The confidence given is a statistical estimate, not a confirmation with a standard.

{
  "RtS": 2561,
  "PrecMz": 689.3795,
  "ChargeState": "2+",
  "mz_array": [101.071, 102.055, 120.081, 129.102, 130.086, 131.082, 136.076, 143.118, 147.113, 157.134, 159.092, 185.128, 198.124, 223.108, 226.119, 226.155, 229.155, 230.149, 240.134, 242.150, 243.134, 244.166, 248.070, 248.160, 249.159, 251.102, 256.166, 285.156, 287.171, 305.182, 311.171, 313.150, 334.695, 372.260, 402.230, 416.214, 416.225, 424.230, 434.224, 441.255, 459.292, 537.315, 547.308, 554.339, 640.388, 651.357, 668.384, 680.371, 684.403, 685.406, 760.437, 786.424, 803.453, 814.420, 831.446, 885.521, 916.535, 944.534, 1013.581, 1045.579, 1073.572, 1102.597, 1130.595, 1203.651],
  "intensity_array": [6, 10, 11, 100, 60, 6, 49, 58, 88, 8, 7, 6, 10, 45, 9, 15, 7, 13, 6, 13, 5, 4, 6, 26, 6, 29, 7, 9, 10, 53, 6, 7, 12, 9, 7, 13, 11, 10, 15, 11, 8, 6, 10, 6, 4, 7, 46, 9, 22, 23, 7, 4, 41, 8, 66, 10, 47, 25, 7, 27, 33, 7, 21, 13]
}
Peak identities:
147.113 y1 +K
248.160 y2 +T
305.182 y3 +G
434.224 y4 +E
547.308 y5 +I
285.156 b2 +(+57.02)-LN
441.255 b3 +R
554.339 b4 +L
668.384 b5 +N
334.695 b5++
831.446 b6 +Y
416.225 b6++
944.534 b7 +I
1073.572 b8 +E
1130.595 b9 +G
129.102 y1-H2O
130.086 y1-NH3
230.149 y2-H2O
287.171 y3-H2O
416.214 y4-H2O
424.230 b3-NH3
537.315 b4-NH3
651.357 b5-NH3
814.420 b6-NH3
143.118 a1
640.388 a5
803.453 a6
916.535 a7
1045.579 a8
1102.597 a9
680.371 precursor-H2O++
243.134 internal IE
102.055 imm(E)
136.076 imm(Y)
Assignment: (+57.02)-LNRLNYIEGTK (0.75)
Measured neutral mass: 1376.744 Da

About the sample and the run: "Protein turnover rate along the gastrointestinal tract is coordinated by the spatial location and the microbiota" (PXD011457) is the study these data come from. The analysed material came from Mus musculus. Conditions of this sample: fraction: SAX fraction pH 11. Proteolysis was carried out with trypsin. How were the ions fragmented? By HCD.